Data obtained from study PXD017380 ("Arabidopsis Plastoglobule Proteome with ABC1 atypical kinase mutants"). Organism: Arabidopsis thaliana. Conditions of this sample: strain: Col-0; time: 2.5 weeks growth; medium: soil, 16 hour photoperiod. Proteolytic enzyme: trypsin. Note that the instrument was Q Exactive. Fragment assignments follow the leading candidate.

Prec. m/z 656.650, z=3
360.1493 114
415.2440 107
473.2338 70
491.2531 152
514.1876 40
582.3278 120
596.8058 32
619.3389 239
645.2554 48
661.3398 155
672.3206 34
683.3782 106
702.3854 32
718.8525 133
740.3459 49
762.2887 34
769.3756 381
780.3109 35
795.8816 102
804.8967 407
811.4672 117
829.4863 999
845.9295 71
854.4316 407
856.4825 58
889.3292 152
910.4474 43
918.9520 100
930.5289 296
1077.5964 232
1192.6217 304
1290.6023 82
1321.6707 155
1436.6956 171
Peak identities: [(415.2440, "y7(2+)"), (473.2338, "y4-18"), (491.2531, "y4"), (582.3278, "internal PIKQD"), (619.3389, "y5"), (661.3398, "y11(2+)"), (683.3782, "internal PIKQDT"), (718.8525, "y12(2+)"), (769.3756, "y13(2+)"), (795.8816, "y14-18(2+)"), (804.8967, "y14(2+)"), (811.4672, "y7-18"), (829.4863, "y7"), (854.4316, "y15(2+)"), (910.4474, "y16-17(2+)"), (918.9520, "y16(2+)"), (930.5289, "y8"), (1077.5964, "y9"), (1192.6217, "y10"), (1321.6707, "y11"), (1436.6956, "y12")]
Top hit: MEVATDEDFTPIKQDTK (confidence 99%)
Molecular formula: C84H134N20O32S
Share of listed intensity explained: 86%
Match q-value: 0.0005
Measured neutral mass: 1966.928 Da